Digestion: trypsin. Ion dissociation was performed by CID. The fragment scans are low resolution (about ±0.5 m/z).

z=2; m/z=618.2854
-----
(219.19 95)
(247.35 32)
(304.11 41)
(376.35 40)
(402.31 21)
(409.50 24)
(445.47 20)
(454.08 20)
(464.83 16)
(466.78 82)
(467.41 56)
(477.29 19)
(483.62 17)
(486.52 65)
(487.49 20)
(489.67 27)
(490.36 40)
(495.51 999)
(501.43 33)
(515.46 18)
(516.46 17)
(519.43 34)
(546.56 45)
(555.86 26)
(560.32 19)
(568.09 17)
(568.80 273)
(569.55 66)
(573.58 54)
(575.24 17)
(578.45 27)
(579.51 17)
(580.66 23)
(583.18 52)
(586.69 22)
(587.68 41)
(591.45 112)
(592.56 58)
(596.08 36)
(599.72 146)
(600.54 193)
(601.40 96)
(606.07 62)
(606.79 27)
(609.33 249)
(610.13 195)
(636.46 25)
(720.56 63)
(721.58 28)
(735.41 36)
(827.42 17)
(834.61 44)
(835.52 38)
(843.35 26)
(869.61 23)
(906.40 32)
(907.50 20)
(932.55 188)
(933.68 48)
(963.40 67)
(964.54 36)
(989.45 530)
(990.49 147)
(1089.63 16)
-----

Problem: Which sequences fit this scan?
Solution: VFGPDETNSNR
ID confidence: high
Runners-up: nothing close

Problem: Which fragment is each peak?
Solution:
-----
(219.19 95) [a2]
(247.35 32) [b2]
(304.11 41) [none]
(376.35 40) [y3]
(402.31 21) [none]
(409.50 24) [none]
(445.47 20) [none]
(454.08 20) [none]
(464.83 16) [none]
(466.78 82) [y8²⁺]
(467.41 56) [none]
(477.29 19) [none]
(483.62 17) [none]
(486.52 65) [none]
(487.49 20) [none]
(489.67 27) [none]
(490.36 40) [y4]
(495.51 999) [y9²⁺]
(501.43 33) [none]
(515.46 18) [none]
(516.46 17) [none]
(519.43 34) [none]
(546.56 45) [none]
(555.86 26) [none]
(560.32 19) [none]
(568.09 17) [none]
(568.80 273) [y10²⁺]
(569.55 66) [none]
(573.58 54) [none]
(575.24 17) [none]
(578.45 27) [none]
(579.51 17) [none]
(580.66 23) [none]
(583.18 52) [none]
(586.69 22) [none]
(587.68 41) [none]
(591.45 112) [y5]
(592.56 58) [y5 13C]
(596.08 36) [none]
(599.72 146) [none]
(600.54 193) [none]
(601.40 96) [none]
(606.07 62) [none]
(606.79 27) [none]
(609.33 249) [parent-H2O²⁺]
(610.13 195) [none]
(636.46 25) [none]
(720.56 63) [y6]
(721.58 28) [y6 13C]
(735.41 36) [none]
(827.42 17) [none]
(834.61 44) [none]
(835.52 38) [none]
(843.35 26) [b8-NH3]
(869.61 23) [none]
(906.40 32) [none]
(907.50 20) [none]
(932.55 188) [y8]
(933.68 48) [y8 13C]
(963.40 67) [none]
(964.54 36) [none]
(989.45 530) [y9]
(990.49 147) [y9 13C]
(1089.63 16) [none]
-----

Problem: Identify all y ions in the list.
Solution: y3, y4, y5, y6, y8, y9 and y10.